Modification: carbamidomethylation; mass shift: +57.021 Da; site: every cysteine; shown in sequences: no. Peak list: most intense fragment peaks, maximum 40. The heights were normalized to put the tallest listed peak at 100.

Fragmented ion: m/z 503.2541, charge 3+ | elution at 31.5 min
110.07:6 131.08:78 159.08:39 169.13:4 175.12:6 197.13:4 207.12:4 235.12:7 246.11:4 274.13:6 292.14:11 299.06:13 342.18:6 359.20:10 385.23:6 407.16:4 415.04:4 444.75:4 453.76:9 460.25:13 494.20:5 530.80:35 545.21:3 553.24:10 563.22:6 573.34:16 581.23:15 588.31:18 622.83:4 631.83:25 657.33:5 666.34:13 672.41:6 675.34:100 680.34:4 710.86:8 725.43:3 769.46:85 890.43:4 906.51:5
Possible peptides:
  SASSDGPHPVITPSR, probability 0.99
Chemical formula: C63H102N20O23
Error: -1.5 ppm
Bond coverage: 12 of 14
Protein: Mucin-20 (MUC20, Q8N307)
Neutral mass: 1506.740 Da
Stretches of unproven order: G6-P7, P13-S14
Annotated peaks: [(175.12, "y(1)"), (359.20, "y(3)"), (460.25, "y(4)"), (573.34, "y(5)"), (672.41, "y(6)"), (769.46, "y(7)"), (385.23, "y(7)²⁺"), (906.51, "y(8)"), (453.76, "y(8)²⁺"), (530.80, "y(10)²⁺"), (588.31, "y(11)²⁺"), (631.83, "y(12)²⁺"), (675.34, "y(13)²⁺"), (710.86, "y(14)²⁺"), (159.08, "b(2)"), (246.11, "b(3)"), (342.18, "y(3)-NH3"), (444.75, "y(8)-H2O²⁺"), (622.83, "y(12)-H2O²⁺"), (666.34, "y(13)-H2O²⁺"), (131.08, "a(2)"), (169.13, "int PV-CO"), (197.13, "int PV"), (207.12, "int PH-CO"), (235.12, "int PH"), (292.14, "int GPH"), (407.16, "int DGPH"), (110.07, "immonium H")]

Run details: Origin (species): Homo sapiens. The data were collected using HCD fragmentation.